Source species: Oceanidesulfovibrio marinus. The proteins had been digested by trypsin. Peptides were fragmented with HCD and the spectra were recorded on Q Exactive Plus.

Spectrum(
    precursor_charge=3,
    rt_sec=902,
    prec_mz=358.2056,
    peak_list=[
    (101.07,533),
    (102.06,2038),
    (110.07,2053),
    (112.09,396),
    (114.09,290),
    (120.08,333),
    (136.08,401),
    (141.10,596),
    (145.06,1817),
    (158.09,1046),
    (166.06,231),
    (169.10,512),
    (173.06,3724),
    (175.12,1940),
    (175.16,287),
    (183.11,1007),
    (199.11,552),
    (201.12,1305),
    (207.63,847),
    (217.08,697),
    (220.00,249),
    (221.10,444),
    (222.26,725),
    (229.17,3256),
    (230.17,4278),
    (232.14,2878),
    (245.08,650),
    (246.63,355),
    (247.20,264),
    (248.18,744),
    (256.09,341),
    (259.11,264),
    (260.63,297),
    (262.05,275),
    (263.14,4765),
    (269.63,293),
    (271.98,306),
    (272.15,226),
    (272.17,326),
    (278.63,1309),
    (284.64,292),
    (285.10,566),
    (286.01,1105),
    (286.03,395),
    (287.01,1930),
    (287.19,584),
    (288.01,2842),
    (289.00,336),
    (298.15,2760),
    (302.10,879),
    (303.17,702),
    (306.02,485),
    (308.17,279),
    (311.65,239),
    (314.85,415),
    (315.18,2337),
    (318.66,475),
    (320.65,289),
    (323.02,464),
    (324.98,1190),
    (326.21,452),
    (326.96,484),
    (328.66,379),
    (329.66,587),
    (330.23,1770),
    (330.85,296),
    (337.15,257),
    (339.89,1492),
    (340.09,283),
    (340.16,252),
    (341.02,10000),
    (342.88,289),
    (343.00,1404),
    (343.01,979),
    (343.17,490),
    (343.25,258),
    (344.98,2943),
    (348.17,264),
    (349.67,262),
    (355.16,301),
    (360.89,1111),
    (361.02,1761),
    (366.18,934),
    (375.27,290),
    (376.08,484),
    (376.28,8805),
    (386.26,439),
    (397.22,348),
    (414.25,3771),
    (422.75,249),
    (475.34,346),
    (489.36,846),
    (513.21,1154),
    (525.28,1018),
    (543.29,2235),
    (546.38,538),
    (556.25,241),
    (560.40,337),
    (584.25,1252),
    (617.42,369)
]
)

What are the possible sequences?
DLHM[+15.9949]AIK[+229.1629], very strong

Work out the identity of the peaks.
mz,ion
376.28,y1
489.36,y2
560.40,y3
422.75,y5++
366.18,b3
513.21,b4
584.25,b5
348.17,b3-H2O
340.16,b6-H2O++
201.12,a2
556.25,a5
110.07,H immonium
230.17,intact tag

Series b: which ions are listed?
b3, b4 and b5.

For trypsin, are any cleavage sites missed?
Missed sites: 0.

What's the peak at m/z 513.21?
At m/z 513.21 the ion is b4, which denotes the first 4 residues (DLHM), charge 1+.